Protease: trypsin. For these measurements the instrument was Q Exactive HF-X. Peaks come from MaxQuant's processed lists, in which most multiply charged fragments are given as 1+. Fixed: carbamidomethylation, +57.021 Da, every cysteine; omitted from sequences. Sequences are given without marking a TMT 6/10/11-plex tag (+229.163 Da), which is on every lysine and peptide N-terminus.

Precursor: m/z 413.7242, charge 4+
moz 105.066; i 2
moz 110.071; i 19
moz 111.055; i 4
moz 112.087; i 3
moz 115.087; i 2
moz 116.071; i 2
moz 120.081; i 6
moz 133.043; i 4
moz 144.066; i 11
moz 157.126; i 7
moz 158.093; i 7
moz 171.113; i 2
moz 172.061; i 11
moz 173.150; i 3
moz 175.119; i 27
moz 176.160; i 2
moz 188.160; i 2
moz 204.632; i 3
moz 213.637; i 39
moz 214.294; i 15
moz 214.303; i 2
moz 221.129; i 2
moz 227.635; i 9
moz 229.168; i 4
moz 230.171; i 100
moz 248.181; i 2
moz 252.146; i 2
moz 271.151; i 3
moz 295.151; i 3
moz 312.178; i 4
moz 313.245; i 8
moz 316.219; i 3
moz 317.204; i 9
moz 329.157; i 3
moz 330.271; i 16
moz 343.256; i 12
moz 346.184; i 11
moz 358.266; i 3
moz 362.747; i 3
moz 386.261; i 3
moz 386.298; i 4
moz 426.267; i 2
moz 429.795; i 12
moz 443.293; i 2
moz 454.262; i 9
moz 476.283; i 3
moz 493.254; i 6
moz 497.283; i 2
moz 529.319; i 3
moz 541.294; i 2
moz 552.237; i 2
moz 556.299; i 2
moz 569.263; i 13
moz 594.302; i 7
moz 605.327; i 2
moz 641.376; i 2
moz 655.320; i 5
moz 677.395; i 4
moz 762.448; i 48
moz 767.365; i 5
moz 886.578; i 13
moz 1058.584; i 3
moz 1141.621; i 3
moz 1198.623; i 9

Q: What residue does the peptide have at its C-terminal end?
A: Arginine, symbol R.

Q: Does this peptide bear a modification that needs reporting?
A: Nope.

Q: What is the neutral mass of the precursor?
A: 1650.868 Da, which is the difference m/z − 1.00728 multiplied by 4.

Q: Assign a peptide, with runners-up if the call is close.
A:
1. SHSCKTFGNR (prob. 0.99)

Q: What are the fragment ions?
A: 110.071 imm H; 112.087 imm R-NH3; 120.081 imm F; 133.043 imm C(cam); 158.093 y1-NH3; 175.119 y1; 227.635 b2 2+; 230.171 tag ion; 271.151 b3 2+; 317.204 b1; 329.157 y3-NH3; 346.184 y3; 426.267 a2; 454.262 b2; 476.283 y6 2+; 493.254 y4; 541.294 b3; 556.299 y7 2+; 594.302 y5; 605.327 internal-SCK; 1058.584 b5; 1141.621 b6-H2O; 1198.623 y8

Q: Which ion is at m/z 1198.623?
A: Assignment for m/z 1198.623: y8, i.e. the last 8 residues (SCKTFGNR), charge 1+.